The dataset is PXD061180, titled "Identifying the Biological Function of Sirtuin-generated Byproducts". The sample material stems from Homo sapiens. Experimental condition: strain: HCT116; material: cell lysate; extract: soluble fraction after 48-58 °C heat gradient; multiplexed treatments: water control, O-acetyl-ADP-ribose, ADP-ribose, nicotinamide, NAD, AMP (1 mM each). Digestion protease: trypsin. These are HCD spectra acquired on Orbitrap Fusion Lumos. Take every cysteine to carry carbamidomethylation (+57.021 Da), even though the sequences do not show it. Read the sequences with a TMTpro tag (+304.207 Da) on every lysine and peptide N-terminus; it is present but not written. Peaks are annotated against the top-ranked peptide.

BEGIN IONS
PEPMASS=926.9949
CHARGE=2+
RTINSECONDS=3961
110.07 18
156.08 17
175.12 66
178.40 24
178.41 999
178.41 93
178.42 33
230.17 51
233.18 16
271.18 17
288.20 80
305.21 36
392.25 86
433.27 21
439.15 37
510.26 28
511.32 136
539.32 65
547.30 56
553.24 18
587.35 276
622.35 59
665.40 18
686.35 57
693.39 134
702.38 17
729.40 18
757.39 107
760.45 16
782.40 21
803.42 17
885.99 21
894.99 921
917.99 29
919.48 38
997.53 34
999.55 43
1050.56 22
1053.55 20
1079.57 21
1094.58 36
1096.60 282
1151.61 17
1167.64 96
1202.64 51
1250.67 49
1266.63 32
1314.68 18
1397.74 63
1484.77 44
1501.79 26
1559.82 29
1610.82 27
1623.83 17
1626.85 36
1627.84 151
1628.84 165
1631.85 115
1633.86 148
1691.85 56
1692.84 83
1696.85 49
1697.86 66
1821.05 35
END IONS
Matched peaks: [(175.12, "y1"), (288.20, "y2"), (587.35, "y5"), (702.38, "y6"), (803.42, "y7"), (999.55, "y9"), (1096.60, "y10"), (1167.64, "y11"), (392.25, "b1"), (539.32, "b2"), (686.35, "b3"), (757.39, "b4"), (1050.56, "b7"), (1151.61, "b8"), (1266.63, "b9"), (271.18, "y2-17"), (1079.57, "y10-17"), (1250.67, "y12-64"), (1397.74, "y13-64"), (622.35, "b3-64"), (693.39, "b4-64"), (1202.64, "b9-64"), (1501.79, "b12-64"), (511.32, "a2"), (729.40, "a4"), (894.99, "precursor-64(2+)"), (917.99, "precursor-18(2+)"), (510.26, "internal PPVTD"), (305.21, "intact tag")]
Best candidate: SFM[+15.9949]APPVTDLGELR (99%)
Modified residues: oxidation on M3 | Elemental formula: C76[13C]7H134N18[15N]2O25S | Calculated mass: 1851.9725 Da | Explained intensity: 52% | Specificity: one end was not made by the enzyme | Order taken from the database: P6-V7, L10-E12